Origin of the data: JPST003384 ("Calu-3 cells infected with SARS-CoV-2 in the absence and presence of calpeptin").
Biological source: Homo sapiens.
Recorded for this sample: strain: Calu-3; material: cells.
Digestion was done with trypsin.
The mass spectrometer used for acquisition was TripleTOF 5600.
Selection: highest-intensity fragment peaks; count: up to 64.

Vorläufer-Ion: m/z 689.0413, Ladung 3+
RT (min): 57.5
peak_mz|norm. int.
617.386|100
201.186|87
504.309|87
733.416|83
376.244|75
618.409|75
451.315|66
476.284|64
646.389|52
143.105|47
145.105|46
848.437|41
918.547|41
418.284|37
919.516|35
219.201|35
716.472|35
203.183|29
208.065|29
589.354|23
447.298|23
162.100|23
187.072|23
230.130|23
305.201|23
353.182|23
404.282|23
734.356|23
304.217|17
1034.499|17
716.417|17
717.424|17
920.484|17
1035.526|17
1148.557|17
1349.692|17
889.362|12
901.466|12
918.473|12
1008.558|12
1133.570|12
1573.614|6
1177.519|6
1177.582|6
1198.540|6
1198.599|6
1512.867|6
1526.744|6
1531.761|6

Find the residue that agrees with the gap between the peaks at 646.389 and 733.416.
The spacing comes out at 87.027. That corresponds to serine (S), residue mass 87.032.

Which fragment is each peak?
{"230.130": "y4-NH3++", "376.244": "b1", "476.284": "y4", "504.309": "b3", "589.354": "y5", "617.386": "b4", "646.389": "y6", "716.472": "b5", "733.416": "y7", "848.437": "y8", "901.466": "y9-H2O", "1034.499": "y10"}

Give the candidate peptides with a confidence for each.
(itraq8)-AAGLVSDLDADSGLTLSR (very strong)

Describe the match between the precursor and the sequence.
Theoretical m/z 689.0408; mass error +0.7 ppm.

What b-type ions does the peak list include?
b1, b3, b4 and b5.

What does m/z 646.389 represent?
The ion y6 accounts for m/z 646.389: the last 6 residues (GLTLSR), charge 1+.